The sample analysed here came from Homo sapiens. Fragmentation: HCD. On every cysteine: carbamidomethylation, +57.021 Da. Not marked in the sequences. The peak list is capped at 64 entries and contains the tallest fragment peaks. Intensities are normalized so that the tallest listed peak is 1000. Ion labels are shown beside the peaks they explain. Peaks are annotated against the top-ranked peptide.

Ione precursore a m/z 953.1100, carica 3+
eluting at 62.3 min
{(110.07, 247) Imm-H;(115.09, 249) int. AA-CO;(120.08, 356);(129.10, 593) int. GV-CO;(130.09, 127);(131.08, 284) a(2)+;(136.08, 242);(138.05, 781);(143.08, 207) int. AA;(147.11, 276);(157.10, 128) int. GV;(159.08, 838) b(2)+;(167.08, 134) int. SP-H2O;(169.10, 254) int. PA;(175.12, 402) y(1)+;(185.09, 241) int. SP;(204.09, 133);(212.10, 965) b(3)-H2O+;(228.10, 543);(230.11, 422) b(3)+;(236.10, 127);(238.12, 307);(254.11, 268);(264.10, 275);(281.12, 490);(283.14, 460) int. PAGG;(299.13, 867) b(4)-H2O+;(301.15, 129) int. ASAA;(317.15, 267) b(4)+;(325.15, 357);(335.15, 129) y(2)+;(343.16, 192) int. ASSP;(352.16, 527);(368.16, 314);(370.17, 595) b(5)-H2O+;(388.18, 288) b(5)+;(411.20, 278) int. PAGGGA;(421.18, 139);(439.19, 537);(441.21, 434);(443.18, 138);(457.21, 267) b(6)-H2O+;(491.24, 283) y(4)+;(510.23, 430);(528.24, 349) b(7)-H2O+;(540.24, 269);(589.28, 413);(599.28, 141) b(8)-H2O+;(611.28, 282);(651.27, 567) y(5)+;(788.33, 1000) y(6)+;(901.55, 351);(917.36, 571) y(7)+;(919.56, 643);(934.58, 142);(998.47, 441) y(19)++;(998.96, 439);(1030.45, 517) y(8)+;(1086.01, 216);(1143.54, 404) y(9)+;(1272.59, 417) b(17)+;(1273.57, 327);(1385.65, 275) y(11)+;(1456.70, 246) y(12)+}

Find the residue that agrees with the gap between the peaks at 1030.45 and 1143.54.
The residue matching the gap of 113.09 is leucine or isoleucine (L/I), residue mass 113.08.

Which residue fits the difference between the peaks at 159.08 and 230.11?
The interval measures 71.03 and matches alanine (A), residue mass 71.04.

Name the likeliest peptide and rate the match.
#1 ASASASAAASSPAGGGAEALELLEHCGVCR	0.99

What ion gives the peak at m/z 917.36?
m/z 917.36 is identified as y(7)+, representing the last 7 residues (EHCGVCR), charge 1+.